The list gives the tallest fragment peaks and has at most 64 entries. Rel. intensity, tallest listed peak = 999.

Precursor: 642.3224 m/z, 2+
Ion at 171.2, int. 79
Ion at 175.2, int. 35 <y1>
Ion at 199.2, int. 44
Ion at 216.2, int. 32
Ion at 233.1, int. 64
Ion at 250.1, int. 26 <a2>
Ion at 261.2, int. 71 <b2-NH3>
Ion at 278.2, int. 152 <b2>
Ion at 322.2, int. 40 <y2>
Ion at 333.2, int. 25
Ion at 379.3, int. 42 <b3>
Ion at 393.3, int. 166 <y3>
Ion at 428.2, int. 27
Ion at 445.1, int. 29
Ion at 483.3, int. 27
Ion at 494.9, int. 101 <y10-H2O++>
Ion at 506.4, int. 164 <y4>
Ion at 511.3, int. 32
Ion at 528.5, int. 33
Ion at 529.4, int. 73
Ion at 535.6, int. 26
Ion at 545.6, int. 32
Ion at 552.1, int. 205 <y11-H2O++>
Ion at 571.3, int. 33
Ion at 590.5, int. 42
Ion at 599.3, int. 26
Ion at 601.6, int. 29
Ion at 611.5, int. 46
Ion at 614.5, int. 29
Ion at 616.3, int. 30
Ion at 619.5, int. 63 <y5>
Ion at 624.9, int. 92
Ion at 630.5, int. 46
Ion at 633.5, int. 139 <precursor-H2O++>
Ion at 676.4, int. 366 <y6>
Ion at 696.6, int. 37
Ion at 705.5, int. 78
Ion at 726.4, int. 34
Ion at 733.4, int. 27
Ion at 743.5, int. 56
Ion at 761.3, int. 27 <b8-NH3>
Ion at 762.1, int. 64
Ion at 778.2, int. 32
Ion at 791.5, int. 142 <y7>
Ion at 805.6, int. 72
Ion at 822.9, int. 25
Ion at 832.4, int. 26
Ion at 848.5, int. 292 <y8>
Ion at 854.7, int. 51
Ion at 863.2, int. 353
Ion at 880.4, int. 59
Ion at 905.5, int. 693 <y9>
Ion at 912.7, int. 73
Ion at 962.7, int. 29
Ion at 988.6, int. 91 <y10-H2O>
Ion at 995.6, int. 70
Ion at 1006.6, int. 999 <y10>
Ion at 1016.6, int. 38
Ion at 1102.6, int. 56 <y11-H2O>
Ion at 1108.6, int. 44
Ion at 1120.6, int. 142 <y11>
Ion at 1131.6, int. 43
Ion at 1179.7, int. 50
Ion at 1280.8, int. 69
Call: YNTGGDGLIAFR
Confidence: very high, 99%
Modified residues: none
Precursor error: -0.3 ppm
Share of listed intensity explained: 64%
Precursor neutral mass: 1282.630 Da

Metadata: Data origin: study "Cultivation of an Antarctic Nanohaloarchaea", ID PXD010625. The sample: run type: fraction series; organism: Candidatus Nanohaloarchaeum antarcticus with Halorubrum lacusprofundi (enrichment co-culture); material: cells (whole cell protein extract); extract: SDS-PAGE gel slice, in-gel trypsin digest; fraction: gel slice 52-95 kDa. The protease here was trypsin. Mass spectrometer: Orbitrap Fusion Lumos. Low-resolution MS/MS; allow 0.5 m/z on fragment masses.